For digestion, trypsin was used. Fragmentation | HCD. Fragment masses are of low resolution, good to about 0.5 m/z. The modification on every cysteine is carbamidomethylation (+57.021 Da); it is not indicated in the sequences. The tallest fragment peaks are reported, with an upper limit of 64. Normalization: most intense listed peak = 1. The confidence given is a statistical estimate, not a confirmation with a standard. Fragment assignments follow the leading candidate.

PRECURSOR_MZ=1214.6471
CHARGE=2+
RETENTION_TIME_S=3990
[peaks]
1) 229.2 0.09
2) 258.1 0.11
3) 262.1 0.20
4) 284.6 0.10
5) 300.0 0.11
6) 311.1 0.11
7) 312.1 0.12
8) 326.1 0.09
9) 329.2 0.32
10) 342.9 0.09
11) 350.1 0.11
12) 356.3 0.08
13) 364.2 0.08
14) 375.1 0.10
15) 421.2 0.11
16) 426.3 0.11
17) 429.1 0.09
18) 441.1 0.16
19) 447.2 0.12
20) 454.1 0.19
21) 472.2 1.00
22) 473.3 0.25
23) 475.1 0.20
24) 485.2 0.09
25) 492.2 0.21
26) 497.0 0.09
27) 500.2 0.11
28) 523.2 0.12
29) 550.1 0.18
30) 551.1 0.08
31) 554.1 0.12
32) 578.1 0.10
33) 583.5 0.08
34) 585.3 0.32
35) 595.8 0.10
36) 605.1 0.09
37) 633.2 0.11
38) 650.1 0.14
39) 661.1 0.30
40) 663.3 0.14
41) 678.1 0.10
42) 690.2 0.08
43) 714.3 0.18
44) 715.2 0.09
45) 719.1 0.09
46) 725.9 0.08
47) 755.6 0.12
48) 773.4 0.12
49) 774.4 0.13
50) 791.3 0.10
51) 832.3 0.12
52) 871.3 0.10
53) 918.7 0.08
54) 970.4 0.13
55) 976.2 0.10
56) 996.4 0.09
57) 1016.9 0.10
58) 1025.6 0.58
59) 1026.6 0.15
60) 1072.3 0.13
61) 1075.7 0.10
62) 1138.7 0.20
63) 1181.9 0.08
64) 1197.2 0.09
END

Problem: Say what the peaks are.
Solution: y2 = 262.1, y3 = 375.1, y4 = 472.2, y5 = 585.3, y6 = 714.3, y9 = 1025.6, y10 = 1138.7, b2 = 258.1, b3 = 329.2, b4 = 492.2, b5 = 678.1, b6 = 791.3, b3-H2O = 311.1, b3-NH3 = 312.1, b4-NH3 = 475.1, b6-H2O = 773.4, b6-NH3 = 774.4, y4 13C = 473.3, y6 13C = 715.2, y9 13C = 1026.6

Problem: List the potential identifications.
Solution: QEAYWLGQLGGSLPTLELPLDK
Confidence: secure

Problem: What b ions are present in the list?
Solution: b2, b3, b4, b5 and b6.

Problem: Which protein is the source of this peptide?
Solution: Plipastatin synthase subunit B (ppsB, P39846), residues 1232 to 1253.

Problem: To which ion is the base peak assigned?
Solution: m/z 472.2 is assigned as y4, that is, the last 4 residues (PLDK), charge 1+.